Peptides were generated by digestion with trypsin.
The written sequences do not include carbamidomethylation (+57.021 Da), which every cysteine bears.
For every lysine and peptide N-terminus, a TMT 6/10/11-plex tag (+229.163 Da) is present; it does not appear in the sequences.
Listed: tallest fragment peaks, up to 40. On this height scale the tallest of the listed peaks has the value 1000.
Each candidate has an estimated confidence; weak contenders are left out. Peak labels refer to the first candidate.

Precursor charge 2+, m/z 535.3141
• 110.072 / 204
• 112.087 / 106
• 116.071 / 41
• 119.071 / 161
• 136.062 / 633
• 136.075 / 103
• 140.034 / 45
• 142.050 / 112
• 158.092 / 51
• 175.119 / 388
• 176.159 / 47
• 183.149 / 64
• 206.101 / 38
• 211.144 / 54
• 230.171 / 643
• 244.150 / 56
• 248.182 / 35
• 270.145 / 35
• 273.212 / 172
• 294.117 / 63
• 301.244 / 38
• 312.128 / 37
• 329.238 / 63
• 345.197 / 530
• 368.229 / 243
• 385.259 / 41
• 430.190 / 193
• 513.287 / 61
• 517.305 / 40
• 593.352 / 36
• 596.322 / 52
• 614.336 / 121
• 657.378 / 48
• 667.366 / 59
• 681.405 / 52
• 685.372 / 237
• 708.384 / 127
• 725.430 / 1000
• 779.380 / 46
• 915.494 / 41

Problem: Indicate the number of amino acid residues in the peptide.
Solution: 8 amino acid residues.

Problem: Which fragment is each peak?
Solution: Imm-R-NH3 112.087, y(1)-NH3 158.092, y(1) 175.119, int. PL-CO 183.149, int. PL 211.144, tag ion 230.171, int. PAT 270.145, b(1) 345.197, y(3)-NH3 368.229, y(3) 385.259, b(3) 513.287, b(4)-H2O 596.322, b(4) 614.336, a(5) 657.378, b(5)-H2O 667.366, b(5) 685.372, y(7) 725.430

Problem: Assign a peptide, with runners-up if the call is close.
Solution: DPATAPLR (highly likely)

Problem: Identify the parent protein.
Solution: Dual specificity tyrosine-phosphorylation-regulated kinase 1A (DYRK1A, Q13627), residues 87 to 94.

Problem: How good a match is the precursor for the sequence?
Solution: m/z (calc) = 535.3138; error = +0.6 ppm.

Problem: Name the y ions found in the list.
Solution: y1, y3 and y7.

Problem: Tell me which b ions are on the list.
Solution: b1, b3, b4 and b5.